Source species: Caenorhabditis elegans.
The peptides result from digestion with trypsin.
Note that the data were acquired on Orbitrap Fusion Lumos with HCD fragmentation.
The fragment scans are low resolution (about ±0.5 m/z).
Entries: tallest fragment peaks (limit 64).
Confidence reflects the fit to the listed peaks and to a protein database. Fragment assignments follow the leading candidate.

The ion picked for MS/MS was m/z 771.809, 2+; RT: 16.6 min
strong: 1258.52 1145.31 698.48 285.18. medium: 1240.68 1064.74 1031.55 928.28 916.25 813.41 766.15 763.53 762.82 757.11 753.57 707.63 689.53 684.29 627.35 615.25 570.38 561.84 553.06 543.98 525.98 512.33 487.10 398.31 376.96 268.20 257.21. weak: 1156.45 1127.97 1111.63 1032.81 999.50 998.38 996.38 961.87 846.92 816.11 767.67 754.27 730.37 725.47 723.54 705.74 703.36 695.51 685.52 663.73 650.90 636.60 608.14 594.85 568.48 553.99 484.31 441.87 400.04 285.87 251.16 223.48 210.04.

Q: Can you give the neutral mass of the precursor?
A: Multiplying (m/z − 1.00728) by 2 gives a neutral mass of 1541.603 Da.

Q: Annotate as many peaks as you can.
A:
400.04 y(3)
487.10 y(4)
615.25 y(6)
730.37 y(7)
916.25 y(9)
1031.55 y(10)
1145.31 y(11)
1258.52 y(12)
398.31 b(3)
512.33 b(4)
627.35 b(5)
684.29 b(6)
813.41 b(7)
928.28 b(8)
999.50 b(9)
257.21 a(2)
484.31 a(4)
268.20 y(2)-NH3 or b(2)-NH3
285.18 y(2) or b(2)
698.48 y(13)++ or b(13)++
762.82 precursor-H2O++

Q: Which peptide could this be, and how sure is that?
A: FHINDGEDAGSDHE - 99%

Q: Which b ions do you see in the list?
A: b3, b4, b5, b6, b7, b8 and b9.

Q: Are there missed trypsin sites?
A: Count: 0.

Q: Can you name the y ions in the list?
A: y3, y4, y6, y7, y9, y10, y11 and y12.

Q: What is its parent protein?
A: Large ribosomal subunit protein eL22 (rpl-22, P52819), residues 117 to 130.